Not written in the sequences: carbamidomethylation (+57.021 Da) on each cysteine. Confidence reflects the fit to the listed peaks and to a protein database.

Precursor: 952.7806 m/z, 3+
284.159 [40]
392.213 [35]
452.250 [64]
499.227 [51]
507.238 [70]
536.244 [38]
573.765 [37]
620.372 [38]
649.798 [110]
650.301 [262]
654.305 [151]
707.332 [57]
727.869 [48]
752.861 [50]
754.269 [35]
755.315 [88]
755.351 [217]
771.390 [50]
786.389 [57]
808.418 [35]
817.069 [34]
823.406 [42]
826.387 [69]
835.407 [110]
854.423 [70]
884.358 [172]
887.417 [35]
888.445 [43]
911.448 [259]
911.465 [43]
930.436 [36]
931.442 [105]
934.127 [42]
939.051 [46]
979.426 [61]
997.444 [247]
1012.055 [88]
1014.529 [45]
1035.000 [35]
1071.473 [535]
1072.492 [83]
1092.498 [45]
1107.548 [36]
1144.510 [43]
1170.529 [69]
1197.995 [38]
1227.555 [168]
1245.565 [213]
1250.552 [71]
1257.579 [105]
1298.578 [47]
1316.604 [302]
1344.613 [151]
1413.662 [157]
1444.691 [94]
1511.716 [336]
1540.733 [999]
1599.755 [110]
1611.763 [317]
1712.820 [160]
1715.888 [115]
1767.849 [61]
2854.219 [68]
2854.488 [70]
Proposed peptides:
- GPDQDIEEIFTAPVSSVCGVTFDTSGK, 99%
Modifications: only the fixed ones
Precursor error: +1.0 ppm
Explained intensity: 66%
Bonds covered: 17 of 26
Protein match: Metalloproteinase inhibitor 2 (TIMP2, B9EQA7)
Residues: 80-106
Ion assignments: [(284.159, "int. PVS"), (392.213, "y(4)+"), (507.238, "y(5)+"), (536.244, "y(10)++"), (654.305, "y(6)+"), (755.315, "b(7)+"), (755.351, "y(7)+"), (854.423, "y(8)+"), (884.358, "b(8)+"), (911.448, "y(9)+"), (930.436, "y(18)++"), (979.426, "b(9)-H2O+"), (997.444, "b(9)+"), (1071.473, "y(10)+"), (1144.510, "b(10)+"), (1170.529, "y(11)+"), (1227.555, "b(11)-H2O+"), (1245.565, "b(11)+"), (1257.579, "y(12)+"), (1298.578, "b(12)-H2O+"), (1316.604, "b(12)+"), (1344.613, "y(13)+"), (1413.662, "b(13)+"), (1540.733, "y(15)+"), (1599.755, "b(15)+"), (1611.763, "y(16)+"), (1712.820, "y(17)+"), (1767.849, "b(17)-H2O+")]

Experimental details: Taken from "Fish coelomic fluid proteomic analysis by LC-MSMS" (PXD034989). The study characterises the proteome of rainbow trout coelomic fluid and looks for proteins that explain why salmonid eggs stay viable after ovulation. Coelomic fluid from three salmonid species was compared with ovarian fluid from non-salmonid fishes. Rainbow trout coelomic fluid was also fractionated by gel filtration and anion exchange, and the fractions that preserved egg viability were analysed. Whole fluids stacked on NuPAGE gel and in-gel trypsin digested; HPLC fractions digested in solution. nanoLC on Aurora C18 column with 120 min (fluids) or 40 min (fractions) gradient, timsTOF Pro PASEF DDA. Protease for the digest: trypsin. Source instrument: timsTOF Pro.